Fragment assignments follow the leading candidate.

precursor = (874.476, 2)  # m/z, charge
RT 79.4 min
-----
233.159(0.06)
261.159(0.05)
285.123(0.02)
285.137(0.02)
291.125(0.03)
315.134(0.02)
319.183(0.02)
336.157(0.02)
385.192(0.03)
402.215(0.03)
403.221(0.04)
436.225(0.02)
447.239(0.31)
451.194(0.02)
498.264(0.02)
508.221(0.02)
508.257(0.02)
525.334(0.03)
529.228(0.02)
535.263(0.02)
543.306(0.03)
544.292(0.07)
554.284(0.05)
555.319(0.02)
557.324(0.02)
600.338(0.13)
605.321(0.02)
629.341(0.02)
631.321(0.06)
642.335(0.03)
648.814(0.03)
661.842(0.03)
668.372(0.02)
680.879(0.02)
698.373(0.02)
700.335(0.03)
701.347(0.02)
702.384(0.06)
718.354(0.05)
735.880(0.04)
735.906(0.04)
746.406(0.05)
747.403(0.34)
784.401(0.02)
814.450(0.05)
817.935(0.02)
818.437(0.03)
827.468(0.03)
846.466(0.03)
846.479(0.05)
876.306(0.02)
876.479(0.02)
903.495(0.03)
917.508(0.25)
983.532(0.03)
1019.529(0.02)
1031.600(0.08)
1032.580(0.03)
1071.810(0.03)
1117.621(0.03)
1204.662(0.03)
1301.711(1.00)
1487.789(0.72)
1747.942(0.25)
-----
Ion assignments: 543.306 = y_5; 600.338 = y_6 +G; 747.403 = y_7 +F; 846.466 = y_8 +V; 917.508 = y_9 +A; 1117.621 = y_11 +SI; 1204.662 = y_12 +S; 1301.711 = y_13 +P; 1487.789 = y_14 +W; 817.935 = y_15++ +F; 261.159 = b_2 +IF; 447.239 = b_3 +W; 544.292 = b_4 +P; 631.321 = b_5 +S; 718.354 = b_6 +S; 735.880 = y_14-NH3++; 983.532 = b_9-H2O; 1747.942 = precursor; 818.437 = y_15++ M+1
Best hit: IFWPSSIAVFGPTTPK (near certain)
PTMs: none
Molecular formula: C86H126N18O21
Theoretical neutral mass: 1746.9345 Da
Intensity explained: 72%
Cleavages seen: 11 of 15

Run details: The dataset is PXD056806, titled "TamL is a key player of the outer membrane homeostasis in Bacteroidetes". The biological source of the sample is Flavobacterium johnsoniae. The sample: medium: CYE medium. Cleaved with trypsin. Recorded on timsTOF Pro.